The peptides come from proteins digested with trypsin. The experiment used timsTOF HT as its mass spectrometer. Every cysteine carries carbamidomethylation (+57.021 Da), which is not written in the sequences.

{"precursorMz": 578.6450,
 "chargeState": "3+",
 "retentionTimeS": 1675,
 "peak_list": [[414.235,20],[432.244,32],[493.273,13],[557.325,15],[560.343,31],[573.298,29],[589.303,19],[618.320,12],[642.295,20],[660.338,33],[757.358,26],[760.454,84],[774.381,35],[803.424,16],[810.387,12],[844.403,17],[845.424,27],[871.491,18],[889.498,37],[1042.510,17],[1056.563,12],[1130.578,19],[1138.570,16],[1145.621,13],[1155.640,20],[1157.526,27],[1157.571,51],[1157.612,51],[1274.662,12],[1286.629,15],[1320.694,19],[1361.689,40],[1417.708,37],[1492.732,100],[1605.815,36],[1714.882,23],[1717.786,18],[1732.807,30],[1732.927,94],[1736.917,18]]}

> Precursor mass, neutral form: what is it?
1732.913 Da = 3 × (m/z − 1.00728).

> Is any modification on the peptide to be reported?
None.

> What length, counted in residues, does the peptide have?
Residues: 16.

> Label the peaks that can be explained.
1492.73 y14+
760.45 y7+
1361.69 y13+
889.50 y8+
1417.71 b13+
1605.82 y15+
774.38 b7+
660.34 b6+
432.24 y4+
560.34 y5+
845.42 b8+
757.36 b7-NH3+
414.24 y4-H2O+
589.30 b5+
871.49 y8-H2O+
803.42 y15++
1145.62 y11+
1274.66 y12+
1056.56 y10-H2O+

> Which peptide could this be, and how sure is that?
{"KIMSEANAESIKDLGK": 0.99}

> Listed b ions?
b5, b6, b7, b8 and b13.